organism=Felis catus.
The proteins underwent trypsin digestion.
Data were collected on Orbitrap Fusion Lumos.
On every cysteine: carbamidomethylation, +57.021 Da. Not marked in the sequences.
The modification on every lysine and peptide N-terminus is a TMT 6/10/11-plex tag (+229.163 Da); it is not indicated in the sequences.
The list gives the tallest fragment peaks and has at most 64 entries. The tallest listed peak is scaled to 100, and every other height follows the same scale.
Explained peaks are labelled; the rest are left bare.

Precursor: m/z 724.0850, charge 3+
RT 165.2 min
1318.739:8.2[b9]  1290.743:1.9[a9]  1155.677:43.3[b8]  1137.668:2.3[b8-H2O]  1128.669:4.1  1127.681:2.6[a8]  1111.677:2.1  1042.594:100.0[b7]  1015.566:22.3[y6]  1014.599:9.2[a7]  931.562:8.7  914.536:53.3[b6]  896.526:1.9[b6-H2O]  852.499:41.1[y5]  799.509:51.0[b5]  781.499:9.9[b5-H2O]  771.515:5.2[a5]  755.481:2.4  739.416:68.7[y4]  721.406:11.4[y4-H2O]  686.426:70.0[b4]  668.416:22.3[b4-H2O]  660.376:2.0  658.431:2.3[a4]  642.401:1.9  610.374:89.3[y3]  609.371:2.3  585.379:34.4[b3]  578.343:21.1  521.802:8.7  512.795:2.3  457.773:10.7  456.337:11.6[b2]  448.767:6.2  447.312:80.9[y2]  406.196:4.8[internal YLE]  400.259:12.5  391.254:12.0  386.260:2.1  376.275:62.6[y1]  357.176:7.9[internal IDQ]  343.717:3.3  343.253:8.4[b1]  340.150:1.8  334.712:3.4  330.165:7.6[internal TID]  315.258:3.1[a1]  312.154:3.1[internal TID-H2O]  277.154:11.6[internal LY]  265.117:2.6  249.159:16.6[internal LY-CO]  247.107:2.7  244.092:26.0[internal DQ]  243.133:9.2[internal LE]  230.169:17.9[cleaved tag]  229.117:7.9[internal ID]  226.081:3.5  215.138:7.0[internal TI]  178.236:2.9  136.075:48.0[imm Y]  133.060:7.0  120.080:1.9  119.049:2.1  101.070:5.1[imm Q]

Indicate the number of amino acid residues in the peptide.
Length: 14 residues.

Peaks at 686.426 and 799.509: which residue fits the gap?
For a gap of 113.083, the match is leucine or isoleucine (L/I), with residue mass 113.084.

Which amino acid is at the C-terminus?
It is lysine (K).

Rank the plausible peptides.
LLETIDQLYLEYAK
Confidence: 0.99

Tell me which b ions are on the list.
b1, b2, b3, b4, b5, b6, b7, b8 and b9.

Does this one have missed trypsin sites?
None.